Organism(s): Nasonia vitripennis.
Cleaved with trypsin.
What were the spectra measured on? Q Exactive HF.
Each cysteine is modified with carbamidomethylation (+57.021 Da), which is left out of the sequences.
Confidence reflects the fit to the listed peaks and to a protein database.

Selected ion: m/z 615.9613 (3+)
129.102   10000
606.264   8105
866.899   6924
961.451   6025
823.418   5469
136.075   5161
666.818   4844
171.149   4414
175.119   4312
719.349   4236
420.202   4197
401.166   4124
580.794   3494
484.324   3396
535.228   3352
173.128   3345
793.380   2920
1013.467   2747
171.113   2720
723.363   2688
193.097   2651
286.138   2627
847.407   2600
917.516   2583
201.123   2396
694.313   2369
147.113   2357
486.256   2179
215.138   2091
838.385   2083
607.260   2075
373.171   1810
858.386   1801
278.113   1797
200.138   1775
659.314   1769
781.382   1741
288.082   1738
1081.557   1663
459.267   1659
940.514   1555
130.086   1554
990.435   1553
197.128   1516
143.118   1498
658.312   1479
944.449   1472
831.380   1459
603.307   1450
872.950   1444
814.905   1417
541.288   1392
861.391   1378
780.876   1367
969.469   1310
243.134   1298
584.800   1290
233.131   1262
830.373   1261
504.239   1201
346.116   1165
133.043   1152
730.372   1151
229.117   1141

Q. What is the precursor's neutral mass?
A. 1844.862 Da, i.e. (m/z − 1.00728) × 3.

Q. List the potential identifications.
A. LGDDLGDAKNQLADMNR
Assignment confidence: 0.99

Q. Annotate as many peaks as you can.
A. 606.264 = y5, 866.899 = y16^2, 961.451 = y8, 666.818 = y12^2, 175.119 = y1, 719.349 = y6, 420.202 = y3, 401.166 = b4, 580.794 = y10^2, 535.228 = y4, 171.113 = b2, 723.363 = y13^2, 286.138 = b3, 847.407 = y7, 201.123 = internal DL-CO, 838.385 = y15^2, 373.171 = a4, 858.386 = y16-NH3^2, 200.138 = internal AK, 781.382 = y14^2+i, 288.082 = internal GDD, 143.118 = a2, 658.312 = y12-NH3^2, 780.876 = y14^2, 229.117 = internal DL

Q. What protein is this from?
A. Paramyosin (100114679, A0A7M7H8N9), residues 433 to 449.

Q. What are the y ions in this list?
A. y1, y3, y4, y5, y6, y7, y8, y10, y12, y13, y14, y15 and y16.